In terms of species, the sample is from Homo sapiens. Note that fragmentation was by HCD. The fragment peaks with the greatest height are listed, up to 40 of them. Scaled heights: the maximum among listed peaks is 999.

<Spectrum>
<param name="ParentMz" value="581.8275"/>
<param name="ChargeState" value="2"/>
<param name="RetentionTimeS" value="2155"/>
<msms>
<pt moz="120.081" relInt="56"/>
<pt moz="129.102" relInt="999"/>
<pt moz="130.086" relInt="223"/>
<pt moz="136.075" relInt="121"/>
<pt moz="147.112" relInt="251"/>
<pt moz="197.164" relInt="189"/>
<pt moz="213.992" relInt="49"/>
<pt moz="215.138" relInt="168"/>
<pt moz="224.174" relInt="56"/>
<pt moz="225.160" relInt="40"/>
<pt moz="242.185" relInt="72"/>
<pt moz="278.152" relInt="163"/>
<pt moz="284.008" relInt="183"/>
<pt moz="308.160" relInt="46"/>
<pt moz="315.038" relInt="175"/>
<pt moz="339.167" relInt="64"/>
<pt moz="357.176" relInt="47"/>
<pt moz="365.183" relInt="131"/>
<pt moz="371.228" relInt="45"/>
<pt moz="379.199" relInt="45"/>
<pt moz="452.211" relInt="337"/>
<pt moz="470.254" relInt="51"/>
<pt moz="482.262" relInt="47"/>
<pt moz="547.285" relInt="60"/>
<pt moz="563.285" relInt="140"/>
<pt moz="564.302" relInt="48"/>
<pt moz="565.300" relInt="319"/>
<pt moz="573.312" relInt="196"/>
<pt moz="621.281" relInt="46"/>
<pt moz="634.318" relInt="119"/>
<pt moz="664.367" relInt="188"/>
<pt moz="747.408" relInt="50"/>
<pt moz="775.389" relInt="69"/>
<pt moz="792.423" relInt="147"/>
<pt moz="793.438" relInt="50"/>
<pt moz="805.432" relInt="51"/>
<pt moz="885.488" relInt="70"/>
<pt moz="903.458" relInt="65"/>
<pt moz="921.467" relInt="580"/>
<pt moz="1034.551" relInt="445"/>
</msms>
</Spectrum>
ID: KLEQVLSSMK
Confidence: very high
Other candidates: n/a
Molecular formula: C50H91N13O16S
Calculated mass: 1161.6427 Da
Error: -2.0 ppm
Measured neutral mass: 1161.640 Da
Marked peaks:
129.102 y1-H2O
130.086 y1-NH3
147.112 y1
224.174 b2-H2O
225.160 b2-NH3
242.185 b2
278.152 y2
339.167 EQV-H2O internal
357.176 EQV internal
365.183 y3
371.228 b3
452.211 y4
482.262 b4-NH3
547.285 y5-H2O
565.300 y5
573.312 prec-NH3^2
664.367 y6
792.423 y7
903.458 y8-H2O
921.467 y8
1034.551 y9